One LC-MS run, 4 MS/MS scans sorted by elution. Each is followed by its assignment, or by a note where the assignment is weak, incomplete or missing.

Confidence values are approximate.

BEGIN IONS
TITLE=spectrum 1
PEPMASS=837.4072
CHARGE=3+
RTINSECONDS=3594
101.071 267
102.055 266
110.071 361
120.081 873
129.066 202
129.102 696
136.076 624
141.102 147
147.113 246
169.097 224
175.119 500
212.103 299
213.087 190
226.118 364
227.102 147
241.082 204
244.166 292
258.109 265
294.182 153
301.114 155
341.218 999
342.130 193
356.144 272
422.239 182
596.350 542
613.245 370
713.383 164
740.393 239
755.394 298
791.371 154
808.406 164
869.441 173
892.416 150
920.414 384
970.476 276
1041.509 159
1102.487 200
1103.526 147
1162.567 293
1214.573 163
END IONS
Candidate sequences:
* KAAAEELQEAAGAGDGATEN[+0.9840]GVQPPK - favoured
* KAAAEELQEAAGAGDGATENGVQ[+0.9840]PPK - outside chance
Source protein: Ribosome production factor 1 (RPF1, Q9H9Y2)
Position in protein: 19-44
Fragment matches for the leading candidate: 101.071 is imm. Q, 102.055 is imm. E, 129.102 is y1-H2O, 147.113 is y1, 244.166 is y2, 301.114 is int(GAGD), 341.218 is y3, 422.239 is int(VQPP), 713.383 is b7, 740.393 is y7, 869.441 is y8, 970.476 is b9, 1041.509 is b10

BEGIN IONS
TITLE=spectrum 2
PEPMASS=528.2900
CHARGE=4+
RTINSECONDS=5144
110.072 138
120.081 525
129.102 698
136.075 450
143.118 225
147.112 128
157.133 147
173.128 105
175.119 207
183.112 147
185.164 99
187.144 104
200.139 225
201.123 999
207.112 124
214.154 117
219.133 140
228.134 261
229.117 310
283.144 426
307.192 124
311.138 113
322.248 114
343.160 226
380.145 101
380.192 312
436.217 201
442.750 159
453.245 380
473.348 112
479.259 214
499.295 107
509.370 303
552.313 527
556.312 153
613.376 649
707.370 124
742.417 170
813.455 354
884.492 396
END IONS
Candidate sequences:
* [+42.0106]-M[+15.9949]IAGQVLDINLAAEPKVNR - probable
Explained intensity: 24%
Source protein: Heterogeneous nuclear ribonucleoproteins C1/C2 (HNRNPC, P07910)
Position in protein: 74-92
Fragment matches: 175.119 is y1, 307.192 is y5 2+, 343.160 is int(DIN), 442.750 is y8 2+, 499.295 is y9 2+, 556.312 is y10 2+, 613.376 is y5, 742.417 is y6, 813.455 is y7, 884.492 is y8

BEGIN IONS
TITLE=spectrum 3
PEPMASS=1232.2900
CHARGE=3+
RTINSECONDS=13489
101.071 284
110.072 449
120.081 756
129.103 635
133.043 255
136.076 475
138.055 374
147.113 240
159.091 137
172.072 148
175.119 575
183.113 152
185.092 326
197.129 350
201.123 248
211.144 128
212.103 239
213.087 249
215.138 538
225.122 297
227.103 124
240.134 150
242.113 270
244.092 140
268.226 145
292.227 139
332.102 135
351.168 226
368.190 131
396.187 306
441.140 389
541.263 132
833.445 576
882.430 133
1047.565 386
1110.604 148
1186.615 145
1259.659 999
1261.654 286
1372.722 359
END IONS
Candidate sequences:
* EIGNC[+57.0215]TQITNLDLQHNELLDLPDTIGNLSSLSR with an M+1 precursor - uncertain
Fragment matches: 101.071 is imm. Q, 110.072 is imm. H, 133.043 is imm. C(cam), 175.119 is y1, 215.138 is a2, 225.122 is b2-H2O, 332.102 is int(GNC[+57.0215]), 396.187 is b4-H2O, 833.445 is y8, 1047.565 is y10, 1259.659 is y12, 1372.722 is y13

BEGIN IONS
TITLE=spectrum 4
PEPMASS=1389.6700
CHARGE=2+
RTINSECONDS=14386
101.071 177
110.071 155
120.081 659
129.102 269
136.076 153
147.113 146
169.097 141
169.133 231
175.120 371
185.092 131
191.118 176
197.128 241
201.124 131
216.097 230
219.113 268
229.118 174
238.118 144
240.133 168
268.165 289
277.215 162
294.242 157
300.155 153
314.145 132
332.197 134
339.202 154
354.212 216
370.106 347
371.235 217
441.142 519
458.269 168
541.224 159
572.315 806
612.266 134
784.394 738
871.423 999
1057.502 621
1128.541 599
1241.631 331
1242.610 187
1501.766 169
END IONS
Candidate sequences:
* LDSQNAQGFEWLFLAWSPDNSPVR with an M+1 precursor - probable
Explained intensity: 68%
Source protein: Twinfilin-2 (TWF2, Q6IBS0)
Position in protein: 73-96
Fragment matches: 101.071 is imm. Q, 120.081 is imm. F, 169.133 is int(PV-CO), 175.120 is y1, 185.092 is int(SP), 197.128 is int(PV), 201.124 is a2, 216.097 is int(SQ), 229.118 is b2, 314.145 is int(QNA), 332.197 is int(FLA), 354.212 is y3-NH3, 371.235 is y3, 458.269 is y4, 541.224 is b5-NH3, 572.315 is y5, 612.266 is b6-NH3, 784.394 is y7, 871.423 is y8, 1057.502 is y9, 1128.541 is y10, 1241.631 is y11, 1501.766 is y13

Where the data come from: Source organism: Homo sapiens. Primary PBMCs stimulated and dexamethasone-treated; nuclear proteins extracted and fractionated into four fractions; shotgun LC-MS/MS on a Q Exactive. Experimental condition: material: peripheral blood mononuclear cells; treatment: inflammatory stimulation plus dexamethasone; extract: nuclear proteins; method: Q Exactive LC-MS/MS. The proteins had been digested by trypsin. Method used for fragmentation: HCD.